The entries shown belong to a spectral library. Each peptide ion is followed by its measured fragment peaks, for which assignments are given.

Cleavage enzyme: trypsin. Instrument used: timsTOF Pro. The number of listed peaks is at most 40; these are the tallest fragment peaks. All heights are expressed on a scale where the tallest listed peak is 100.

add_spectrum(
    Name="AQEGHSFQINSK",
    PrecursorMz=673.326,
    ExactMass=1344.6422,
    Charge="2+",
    peaks=[(276.168, 5), (308.129, 5), (445.251, 5), (461.269, 5, "y4"), (462.277, 5), (464.275, 4), (496.196, 5), (496.225, 8), (500.744, 5, "y9-17^2"), (509.255, 6, "y9^2"), (523.206, 5), (523.228, 9, "b5"), (557.242, 4), (557.260, 7), (568.318, 5), (574.775, 5), (593.253, 4), (600.277, 4, "b11^2"), (610.259, 5, "b6"), (620.782, 9), (625.782, 8), (647.315, 5), (648.306, 5), (664.819, 12, "precursor-17^2"), (665.873, 5), (674.928, 5), (736.387, 6, "y6"), (823.428, 11, "y7"), (868.375, 6, "b8-17"), (885.387, 10, "b8"), (975.500, 6), (998.467, 7, "b9"), (1017.509, 8, "y9"), (1072.576, 5), (1112.530, 4, "b10"), (1138.552, 7), (1147.557, 8), (1257.571, 14, "y11-17"), (1310.616, 22), (1345.643, 100, "precursor")]
)
P(correct): 99%